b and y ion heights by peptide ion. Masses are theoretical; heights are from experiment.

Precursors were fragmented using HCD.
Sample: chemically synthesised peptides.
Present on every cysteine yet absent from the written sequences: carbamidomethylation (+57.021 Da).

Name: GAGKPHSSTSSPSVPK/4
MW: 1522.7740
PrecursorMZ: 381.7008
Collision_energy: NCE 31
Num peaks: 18
122.59 16 y2++
129.07 149 b2
147.11 131 y1
244.17 999 y2
264.16 372 y5++
274.65 49 b6++
318.17 90 b7++
343.23 108 y3
361.68 59 b8++
412.21 68 b9++
430.27 216 y4
455.72 56 b10++
499.24 64 b11++
527.32 192 y5
548.29 79 b6
635.33 37 b7
823.41 26 b9
910.44 28 b10

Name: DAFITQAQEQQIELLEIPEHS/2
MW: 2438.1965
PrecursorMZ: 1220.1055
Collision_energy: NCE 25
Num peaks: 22
243.11 94 y2
334.14 215 b3
447.22 98 b4
469.20 999 y4
548.27 92 b5
582.29 296 y5
676.33 34 b6
711.33 197 y6
747.37 151 b7
824.41 156 y7
875.43 49 b8
937.50 115 y8
997.00 51 y17++
1004.47 86 b9
1053.54 41 y18++
1066.54 189 y9
1132.53 51 b10
1179.63 77 y10
1260.59 49 b11
1307.68 41 y11
1373.67 65 b12
1502.71 31 b13

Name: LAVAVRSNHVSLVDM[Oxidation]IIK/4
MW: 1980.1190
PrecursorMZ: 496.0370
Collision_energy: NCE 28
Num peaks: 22
147.11 147 y1
185.13 251 b2
260.20 76 y2
349.87 30 b10+++
378.88 64 b11+++
467.77 206 y8++
474.77 139 b9++
566.65 137 y15+++
567.82 77 b11++
599.67 730 y16+++
623.35 999 y17+++
624.36 169 b12++
635.34 221 y5
686.37 51 y12++
734.41 120 y6
764.42 98 y13++
804.93 56 b15++
847.50 85 y7
849.47 103 y15++
934.52 451 y17++
934.53 451 y8
1033.60 48 y9

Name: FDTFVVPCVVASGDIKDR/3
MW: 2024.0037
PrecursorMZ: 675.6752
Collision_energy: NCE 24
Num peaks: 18
175.12 80 y1
263.10 151 b2
364.15 125 b3
511.22 36 b4
610.31 103 y11++
658.84 999 y12++
703.37 37 y6
708.37 564 y13++
709.36 177 b6
757.90 434 y14++
790.41 113 y7
831.44 217 y15++
861.44 80 y8
881.96 183 y16++
925.95 49 b17++
939.47 73 y17++
960.51 42 y9
1316.66 66 y12

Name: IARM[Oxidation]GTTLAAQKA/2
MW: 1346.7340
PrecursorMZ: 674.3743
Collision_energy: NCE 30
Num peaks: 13
218.15 857 y2
346.21 183 y3
417.25 222 y4
430.74 165 b8++
430.75 165 y9++
466.26 259 b9++
488.28 198 y5
501.77 146 b10++
565.80 185 b11++
860.47 331 b8
931.50 530 b9
1002.54 648 b10
1130.60 999 b11